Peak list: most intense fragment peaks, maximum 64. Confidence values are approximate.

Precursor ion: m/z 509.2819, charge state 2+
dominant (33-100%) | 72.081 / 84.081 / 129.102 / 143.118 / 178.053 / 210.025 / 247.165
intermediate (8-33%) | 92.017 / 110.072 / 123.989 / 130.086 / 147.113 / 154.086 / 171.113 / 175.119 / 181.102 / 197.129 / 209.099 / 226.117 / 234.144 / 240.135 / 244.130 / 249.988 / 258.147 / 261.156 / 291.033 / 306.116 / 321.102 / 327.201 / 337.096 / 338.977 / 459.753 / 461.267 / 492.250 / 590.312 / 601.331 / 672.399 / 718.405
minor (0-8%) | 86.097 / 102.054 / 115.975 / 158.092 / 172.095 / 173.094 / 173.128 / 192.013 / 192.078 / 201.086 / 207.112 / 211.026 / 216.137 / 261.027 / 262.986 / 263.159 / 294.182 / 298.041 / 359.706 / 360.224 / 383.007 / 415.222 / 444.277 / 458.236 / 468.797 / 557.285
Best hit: VAEKETVNK
Reliability: 99%
Modifications: none
Molecular formula: C43H76N12O16
Error: -1.0 ppm
Bond coverage: 8 of 8
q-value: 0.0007
Protein: Breakpoint cluster region protein (Bcr, Q6PAJ1)
Residues: 1188-1196
Taxon: Mus musculus
Observed mass: 1016.549 Da
Residues the ladder does not order: none
What each peak is:
m/z 72.081: imm(V)
m/z 84.081: imm(K-NH3)
m/z 102.054: imm(E)
m/z 129.102: y1-H2O
m/z 130.086: y1-NH3
m/z 143.118: a2
m/z 147.113: y1
m/z 171.113: b2
m/z 244.130: y2-NH3
m/z 261.156: y2
m/z 359.706: y6++
m/z 360.224: y3
m/z 415.222: y7-H2O++
m/z 459.753: y8++
m/z 461.267: y4
m/z 557.285: b5
m/z 590.312: y5
m/z 718.405: y6

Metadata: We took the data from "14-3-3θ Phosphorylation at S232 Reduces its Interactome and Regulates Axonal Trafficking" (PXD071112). The sample was prepared from Mus musculus. Recorded for this sample: material: cerebral cortex; genotype: 14-3-3θ S232D knock-in; sex: male; time: 3 months of age; extract: anti-14-3-3θ immunoprecipitation. The peptides result from digestion with trypsin. The mass spectrometer used was LTQ Orbitrap Velos, with HCD as the fragmentation method.